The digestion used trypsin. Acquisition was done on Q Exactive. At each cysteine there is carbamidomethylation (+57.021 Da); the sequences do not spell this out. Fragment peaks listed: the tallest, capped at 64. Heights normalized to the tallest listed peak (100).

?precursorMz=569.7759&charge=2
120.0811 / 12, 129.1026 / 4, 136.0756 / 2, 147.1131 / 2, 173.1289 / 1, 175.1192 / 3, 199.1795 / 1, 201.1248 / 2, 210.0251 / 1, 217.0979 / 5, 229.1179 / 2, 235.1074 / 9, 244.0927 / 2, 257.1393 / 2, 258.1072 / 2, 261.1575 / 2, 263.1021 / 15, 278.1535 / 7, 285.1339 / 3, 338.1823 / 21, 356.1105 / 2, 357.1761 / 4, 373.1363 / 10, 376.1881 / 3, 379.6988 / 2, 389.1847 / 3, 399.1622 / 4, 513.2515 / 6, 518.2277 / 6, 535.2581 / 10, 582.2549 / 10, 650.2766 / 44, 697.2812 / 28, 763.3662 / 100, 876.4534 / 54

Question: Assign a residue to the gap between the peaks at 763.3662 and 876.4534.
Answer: It works out to 113.0872, which fits leucine or isoleucine (L/I) (residue mass 113.0841).

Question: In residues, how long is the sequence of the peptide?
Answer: 9 amino acid residues.

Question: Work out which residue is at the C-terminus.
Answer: Lysine, i.e. K.

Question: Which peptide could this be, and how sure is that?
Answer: FDILDQEMK
Match confidence: very strong, 99%

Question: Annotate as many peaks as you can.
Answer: 147.1131 y1 | 278.1535 y2 | 535.2581 y4 | 650.2766 y5 | 763.3662 y6 | 876.4534 y7 | 263.1021 b2 | 376.1881 b3 | 129.1026 y1-H2O | 389.1847 y3-H2O | 518.2277 y4-NH3 | 235.1074 a2 | 201.1248 DI-CO internal | 229.1179 DI internal | 244.0927 DQ internal | 258.1072 QE internal | 357.1761 LDQ internal | 373.1363 DQE internal | 120.0811 imm F

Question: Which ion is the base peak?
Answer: The annotation at m/z 763.3662 is y6, which stands for the last 6 residues (LDQEMK), charge 1+.